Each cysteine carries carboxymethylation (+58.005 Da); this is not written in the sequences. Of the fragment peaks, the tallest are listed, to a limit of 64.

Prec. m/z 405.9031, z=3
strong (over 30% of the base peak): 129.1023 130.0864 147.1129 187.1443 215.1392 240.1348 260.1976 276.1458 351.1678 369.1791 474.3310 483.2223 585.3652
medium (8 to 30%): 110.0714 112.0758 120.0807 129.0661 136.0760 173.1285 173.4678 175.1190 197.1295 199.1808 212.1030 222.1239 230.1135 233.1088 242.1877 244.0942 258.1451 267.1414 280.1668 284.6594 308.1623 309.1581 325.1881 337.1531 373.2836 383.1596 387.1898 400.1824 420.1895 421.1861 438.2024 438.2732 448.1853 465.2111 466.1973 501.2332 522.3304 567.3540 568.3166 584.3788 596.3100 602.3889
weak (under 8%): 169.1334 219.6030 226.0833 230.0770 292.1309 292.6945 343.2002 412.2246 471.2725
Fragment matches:
y1-H2O	129.10
y1-NH3	130.09
y1	147.11
y3++	187.14
TL-H2O internal	197.13
QT-H2O internal	212.10
TL internal	215.14
EN-H2O internal	226.08
QT internal	230.11
b2-H2O	240.13
y2-H2O	242.19
EN internal	244.09
b2	258.15
y2	260.20
y5-H2O++	292.69
IQT-H2O internal	325.19
IQT internal	343.20
b3-H2O	369.18
y3	373.28
b3	387.19
y8-NH3++	471.27
y4	474.33
b4-H2O	483.22
b4	501.23
y5-H2O	584.38
y5-NH3	585.37
b5-H2O	596.31
y5	602.39
Rank 1: EKENIQTLLK
Confidence: near certain
Molecular formula: C53H94N14O18; Monoisotopic mass: 1214.6871 Da; Error: +0.3 ppm; Cleavages seen: 8 of 9; Protein: Ankycorbin (RAI14, Q9P0K7); Residues: 834-843; Taxon: Homo sapiens; Measured neutral mass: 1214.687 Da; Stretches of unproven order: E1-K2

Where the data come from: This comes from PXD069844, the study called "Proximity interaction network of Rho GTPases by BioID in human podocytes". The origin of the sample is Homo sapiens. Sample conditions: material: immortalized podocytes, streptavidin pulldown; treatment: BioID bait Cdc42; genotype: wild type. The protease here was trypsin. Which instrument? Orbitrap Fusion.